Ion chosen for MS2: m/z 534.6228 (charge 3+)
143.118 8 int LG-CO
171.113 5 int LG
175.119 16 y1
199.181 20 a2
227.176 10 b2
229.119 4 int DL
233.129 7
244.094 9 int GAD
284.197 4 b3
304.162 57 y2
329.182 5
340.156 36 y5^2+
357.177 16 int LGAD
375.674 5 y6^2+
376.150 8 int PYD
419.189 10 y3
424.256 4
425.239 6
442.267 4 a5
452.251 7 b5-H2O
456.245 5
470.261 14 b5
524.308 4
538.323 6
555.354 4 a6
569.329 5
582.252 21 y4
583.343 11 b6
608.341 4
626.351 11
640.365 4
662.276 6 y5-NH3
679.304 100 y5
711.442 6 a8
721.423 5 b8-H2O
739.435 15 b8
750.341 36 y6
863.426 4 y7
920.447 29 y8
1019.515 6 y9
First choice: LLGADLVGIAPYDER
How sure: 0.99
Other contenders: none
PTMs: none
Monoisotopic mass: 1600.8461 Da
Precursor error: +0.3 ppm
Bond coverage: 12 of 14
Residues whose order the peaks leave open: A4-D5

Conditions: Enzyme: trypsin. Acquisition: HCD on Orbitrap Exploris 480.